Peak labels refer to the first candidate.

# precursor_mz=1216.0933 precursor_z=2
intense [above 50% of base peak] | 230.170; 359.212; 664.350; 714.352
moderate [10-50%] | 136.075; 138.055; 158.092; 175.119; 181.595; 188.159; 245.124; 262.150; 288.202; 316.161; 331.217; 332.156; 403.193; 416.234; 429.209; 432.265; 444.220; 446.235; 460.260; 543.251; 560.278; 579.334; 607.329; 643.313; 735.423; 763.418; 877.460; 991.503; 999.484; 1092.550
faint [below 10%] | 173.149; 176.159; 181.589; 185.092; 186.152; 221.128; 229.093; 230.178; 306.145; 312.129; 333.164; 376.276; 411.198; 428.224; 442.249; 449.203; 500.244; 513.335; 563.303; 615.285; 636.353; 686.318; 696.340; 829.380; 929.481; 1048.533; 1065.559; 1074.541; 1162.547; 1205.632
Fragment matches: 136.08 = immonium Y, 158.09 = y1-NH3, 175.12 = y1, 185.09 = int. PS, 229.09 = int. NN, 230.17 = tag ion, 245.12 = y2-NH3, 262.15 = y2, 306.15 = int. TFG, 331.22 = a1, 332.16 = y3-NH3, 359.21 = b1, 428.22 = y4-H2O, 429.21 = y4-NH3, 432.27 = a2, 442.25 = b2-H2O, 446.24 = y4, 449.20 = int. YGID, 460.26 = b2, 543.25 = y5-NH3, 560.28 = y5, 579.33 = a3, 607.33 = b3, 636.35 = a4, 643.31 = y6-CH4SO, 664.35 = b4, 714.35 = y7-CH4SO, 735.42 = a5, 763.42 = b5, 829.38 = y8-CH4SO, 877.46 = b6, 991.50 = b7, 999.48 = y10-CH4SO, 1074.54 = b8-H2O, 1092.55 = b8, 1162.55 = y11-CH4SO, 1205.63 = b9
Interpretation: [TMT6plex]-ETFGVNNTIYGIDAM[Oxidation]NPSSR 99%
Molecular formula: C101[13C]4H164N27[15N]O36S | Precursor error: +1.3 ppm | Intensity explained: 79% | Bond coverage: 13 of 19 | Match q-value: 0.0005 | Taxon: Sus scrofa | Observed mass: 2430.172 Da | Order taken from the database: Y10-M15, P17-S18

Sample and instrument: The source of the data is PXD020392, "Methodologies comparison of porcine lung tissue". Species: Sus scrofa domesticus. The sample: material: lung tissue; tmt mix: control and hydrogen sulfide inhalation lung samples; fraction: fraction 4. The protein sample was treated with trypsin for digestion. Spectra were acquired by HCD fragmentation; the instrument was Orbitrap Fusion Lumos.